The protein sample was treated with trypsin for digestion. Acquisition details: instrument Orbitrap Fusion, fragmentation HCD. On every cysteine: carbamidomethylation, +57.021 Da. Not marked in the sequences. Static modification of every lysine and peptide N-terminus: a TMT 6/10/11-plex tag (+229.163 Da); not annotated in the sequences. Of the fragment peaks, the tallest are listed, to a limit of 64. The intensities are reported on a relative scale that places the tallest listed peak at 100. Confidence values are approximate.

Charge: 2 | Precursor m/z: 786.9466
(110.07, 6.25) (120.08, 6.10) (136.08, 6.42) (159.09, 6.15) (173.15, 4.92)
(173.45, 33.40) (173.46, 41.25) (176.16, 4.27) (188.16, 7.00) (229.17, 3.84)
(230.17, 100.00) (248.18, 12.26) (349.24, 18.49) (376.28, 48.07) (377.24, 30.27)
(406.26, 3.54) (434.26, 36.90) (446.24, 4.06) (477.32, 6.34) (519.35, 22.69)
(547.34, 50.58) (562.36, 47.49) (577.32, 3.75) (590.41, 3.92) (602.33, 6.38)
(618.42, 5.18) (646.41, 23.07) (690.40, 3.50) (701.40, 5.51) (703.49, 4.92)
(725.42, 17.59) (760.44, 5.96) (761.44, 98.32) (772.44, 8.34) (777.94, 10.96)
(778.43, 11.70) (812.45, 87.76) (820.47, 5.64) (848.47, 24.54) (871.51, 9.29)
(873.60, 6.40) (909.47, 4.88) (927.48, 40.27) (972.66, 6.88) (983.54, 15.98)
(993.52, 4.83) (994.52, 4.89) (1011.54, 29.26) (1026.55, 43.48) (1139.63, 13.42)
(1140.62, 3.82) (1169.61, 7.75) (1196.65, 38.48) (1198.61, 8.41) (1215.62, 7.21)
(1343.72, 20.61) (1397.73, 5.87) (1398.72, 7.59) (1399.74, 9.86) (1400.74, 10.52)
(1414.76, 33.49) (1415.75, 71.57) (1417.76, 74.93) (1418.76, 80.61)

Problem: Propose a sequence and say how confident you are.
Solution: FGIVDSYWK
Assignment confidence: 99%
Other possibilities: none in contention

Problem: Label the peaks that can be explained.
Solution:
376.28,y1
562.36,y2
725.42,y3
812.45,y4
927.48,y5
1026.55,y6
1139.63,y7
1196.65,y8
377.24,b1
434.26,b2
547.34,b3
646.41,b4
761.44,b5
848.47,b6
1011.54,b7
909.47,y5-18
993.52,b7-18
349.24,a1
406.26,a2
519.35,a3
618.42,a4
820.47,a6
983.54,a7
777.94,precursor-18(2+)
778.43,precursor-17(2+)
120.08,Imm-F
136.08,Imm-Y
159.09,Imm-W
230.17,tag ion
994.52,b7-18 iso1

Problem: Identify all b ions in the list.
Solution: b1, b2, b3, b4, b5, b6 and b7.

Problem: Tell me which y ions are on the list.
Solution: y1, y2, y3, y4, y5, y6, y7 and y8.

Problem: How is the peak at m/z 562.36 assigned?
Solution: That's y2 at m/z 562.36, in other words the last 2 residues (WK), charge 1+.